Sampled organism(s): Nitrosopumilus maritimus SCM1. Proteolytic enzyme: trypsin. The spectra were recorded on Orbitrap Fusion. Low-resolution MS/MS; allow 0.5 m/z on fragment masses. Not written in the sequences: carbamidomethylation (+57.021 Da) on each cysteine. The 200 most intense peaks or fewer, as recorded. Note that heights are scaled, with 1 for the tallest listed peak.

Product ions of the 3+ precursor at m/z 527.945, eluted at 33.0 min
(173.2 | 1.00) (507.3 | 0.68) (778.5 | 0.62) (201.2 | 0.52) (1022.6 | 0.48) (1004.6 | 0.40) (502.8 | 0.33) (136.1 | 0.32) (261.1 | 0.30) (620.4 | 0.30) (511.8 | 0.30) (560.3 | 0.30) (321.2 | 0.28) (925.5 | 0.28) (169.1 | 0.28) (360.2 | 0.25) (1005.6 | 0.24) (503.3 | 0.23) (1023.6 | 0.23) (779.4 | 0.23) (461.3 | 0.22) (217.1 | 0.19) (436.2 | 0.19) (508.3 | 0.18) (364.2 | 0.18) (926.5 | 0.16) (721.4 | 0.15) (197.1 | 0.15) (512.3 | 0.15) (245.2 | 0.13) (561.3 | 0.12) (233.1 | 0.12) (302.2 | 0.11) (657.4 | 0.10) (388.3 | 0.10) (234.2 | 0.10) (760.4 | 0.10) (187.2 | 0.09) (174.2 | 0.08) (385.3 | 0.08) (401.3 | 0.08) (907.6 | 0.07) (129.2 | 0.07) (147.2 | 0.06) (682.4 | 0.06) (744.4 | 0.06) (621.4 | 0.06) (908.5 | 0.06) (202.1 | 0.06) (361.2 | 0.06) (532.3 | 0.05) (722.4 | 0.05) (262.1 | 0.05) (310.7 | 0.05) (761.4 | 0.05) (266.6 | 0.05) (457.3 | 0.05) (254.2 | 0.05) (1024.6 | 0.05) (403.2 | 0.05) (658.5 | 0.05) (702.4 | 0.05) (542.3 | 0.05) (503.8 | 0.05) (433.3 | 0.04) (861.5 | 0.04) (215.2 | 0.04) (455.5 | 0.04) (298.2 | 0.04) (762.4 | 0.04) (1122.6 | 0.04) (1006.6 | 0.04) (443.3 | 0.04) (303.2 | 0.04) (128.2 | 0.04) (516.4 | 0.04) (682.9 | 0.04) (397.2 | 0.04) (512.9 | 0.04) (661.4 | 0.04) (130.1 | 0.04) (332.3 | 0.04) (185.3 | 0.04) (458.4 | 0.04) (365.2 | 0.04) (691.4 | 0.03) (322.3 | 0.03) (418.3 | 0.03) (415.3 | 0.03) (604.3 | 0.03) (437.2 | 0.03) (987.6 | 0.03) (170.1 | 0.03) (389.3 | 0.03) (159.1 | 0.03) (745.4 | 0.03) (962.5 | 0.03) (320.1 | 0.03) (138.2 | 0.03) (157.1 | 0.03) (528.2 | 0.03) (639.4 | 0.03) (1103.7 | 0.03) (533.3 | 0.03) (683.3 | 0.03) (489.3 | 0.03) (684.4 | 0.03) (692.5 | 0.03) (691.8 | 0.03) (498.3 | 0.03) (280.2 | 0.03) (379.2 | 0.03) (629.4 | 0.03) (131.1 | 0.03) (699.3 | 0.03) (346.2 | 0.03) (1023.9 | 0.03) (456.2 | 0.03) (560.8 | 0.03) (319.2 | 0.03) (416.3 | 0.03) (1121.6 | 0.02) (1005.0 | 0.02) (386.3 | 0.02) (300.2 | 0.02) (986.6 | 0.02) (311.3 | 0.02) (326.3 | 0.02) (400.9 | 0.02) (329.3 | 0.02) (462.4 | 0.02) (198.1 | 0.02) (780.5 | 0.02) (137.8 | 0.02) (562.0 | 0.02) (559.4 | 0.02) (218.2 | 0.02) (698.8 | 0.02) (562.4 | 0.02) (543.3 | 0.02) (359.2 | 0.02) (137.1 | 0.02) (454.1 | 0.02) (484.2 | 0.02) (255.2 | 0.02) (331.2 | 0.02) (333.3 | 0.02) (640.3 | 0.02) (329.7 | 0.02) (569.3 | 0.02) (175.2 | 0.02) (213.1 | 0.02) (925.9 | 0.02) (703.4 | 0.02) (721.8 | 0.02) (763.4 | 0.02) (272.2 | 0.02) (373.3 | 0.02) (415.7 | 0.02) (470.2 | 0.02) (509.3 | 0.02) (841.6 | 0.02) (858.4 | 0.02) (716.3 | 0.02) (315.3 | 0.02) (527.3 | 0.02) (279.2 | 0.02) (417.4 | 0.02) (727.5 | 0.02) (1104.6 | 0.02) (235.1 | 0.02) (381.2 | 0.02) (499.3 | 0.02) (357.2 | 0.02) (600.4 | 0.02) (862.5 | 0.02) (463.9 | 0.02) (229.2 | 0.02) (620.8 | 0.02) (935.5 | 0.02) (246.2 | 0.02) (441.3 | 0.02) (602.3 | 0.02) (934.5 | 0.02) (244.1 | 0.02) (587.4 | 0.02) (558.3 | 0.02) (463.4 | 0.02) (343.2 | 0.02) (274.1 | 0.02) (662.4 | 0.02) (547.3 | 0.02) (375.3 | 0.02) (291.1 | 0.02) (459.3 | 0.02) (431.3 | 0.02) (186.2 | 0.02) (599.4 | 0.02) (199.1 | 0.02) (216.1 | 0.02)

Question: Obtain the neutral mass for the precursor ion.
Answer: Take the m/z, subtract 1.00728, multiply what remains by 3, and you get 1580.813 Da.

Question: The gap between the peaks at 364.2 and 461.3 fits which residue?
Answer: With a residue mass of 97.1, proline (P) matches the gap of 97.1.

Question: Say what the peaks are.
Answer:
  147.2 y1
  234.2 y2
  321.2 y3
  436.2 y4
  507.3 y5
  620.4 y6
  721.4 y7
  778.5 y8
  925.5 y9
  1022.6 y10
  511.8 y10++
  1121.6 y11
  201.2 b2
  364.2 b3
  461.3 b4
  560.3 b5
  657.4 b6
  861.5 b8
  962.5 b9
  217.1 y2-NH3
  760.4 y8-H2O
  502.8 y10-H2O++
  173.2 a2
  136.1 immonium Y
  365.2 b3 iso1
  437.2 y4 iso1
  462.4 b4 iso1
  508.3 y5 iso1
  658.5 b6 iso1
  779.4 y8 iso1
  862.5 b8 iso1
  1023.6 y10 iso1

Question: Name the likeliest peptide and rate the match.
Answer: TVYPVPFGTIADSSK
P(correct): 99%

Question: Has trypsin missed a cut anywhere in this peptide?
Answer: Missed cleavages: none.

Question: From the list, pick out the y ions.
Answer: y1, y2, y3, y4, y5, y6, y7, y8, y9, y10 and y11.

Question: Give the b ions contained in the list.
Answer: b2, b3, b4, b5, b6, b8 and b9.

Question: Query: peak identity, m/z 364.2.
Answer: m/z 364.2 corresponds to b3, i.e. the first 3 residues (TVY), charge 1+.